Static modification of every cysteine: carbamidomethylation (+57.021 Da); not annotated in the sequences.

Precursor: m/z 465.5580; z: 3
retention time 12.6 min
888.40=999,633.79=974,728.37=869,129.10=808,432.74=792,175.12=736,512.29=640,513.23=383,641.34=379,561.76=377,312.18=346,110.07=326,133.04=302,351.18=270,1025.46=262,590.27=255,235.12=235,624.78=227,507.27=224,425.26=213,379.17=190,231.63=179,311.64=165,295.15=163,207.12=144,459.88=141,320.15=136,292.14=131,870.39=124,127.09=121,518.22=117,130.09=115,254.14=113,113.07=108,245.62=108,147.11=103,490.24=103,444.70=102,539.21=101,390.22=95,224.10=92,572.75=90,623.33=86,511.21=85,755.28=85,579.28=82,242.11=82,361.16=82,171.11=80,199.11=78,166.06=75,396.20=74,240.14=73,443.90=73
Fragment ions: 175.12 = y1; 312.18 = y2; 425.26 = y3; 512.29 = y4; 641.34 = y5; 728.37 = y6; 888.40 = y7; 444.70 = y7 2+; 1025.46 = y8; 513.23 = y8 2+; 561.76 = y9 2+; 590.27 = y10 2+; 633.79 = y11 2+; 507.27 = b5; 254.14 = b5 2+; 295.15 = y2-NH3; 623.33 = y5-H2O; 870.39 = y7-H2O; 624.78 = y11-H2O 2+; 199.11 = b2-NH3; 490.24 = b5-NH3; 245.62 = b5-NH3 2+; 459.88 = prec-NH3 3+; 207.12 = internal PH-CO; 224.10 = internal SGP-H2O; 235.12 = internal PH; 242.11 = internal SGP; 292.14 = internal GPH; 379.17 = internal SGPH; 110.07 = H immonium; 133.04 = C(cam) immonium
Candidate peptides:
  KSGPHCSESIHR (near certain, 99%)
Modified residues: only the fixed ones
Elemental formula: C56H91N21O19S
Monoisotopic mass: 1393.6521 Da
Matched intensity: 71%
Organism: Homo sapiens
Measured neutral mass: 1393.652 Da
Order not shown by the fragments: none

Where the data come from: Origin (species): Homo sapiens. Sample details: clinical group: histologically normal; time: adult; material: natural killer cells; extract: SDS-PAGE gel protein fractionation; method: gel fractionation, LTQ Orbitrap Elite; fraction: 13. Enzyme used for proteolysis: trypsin. Frag. method: HCD.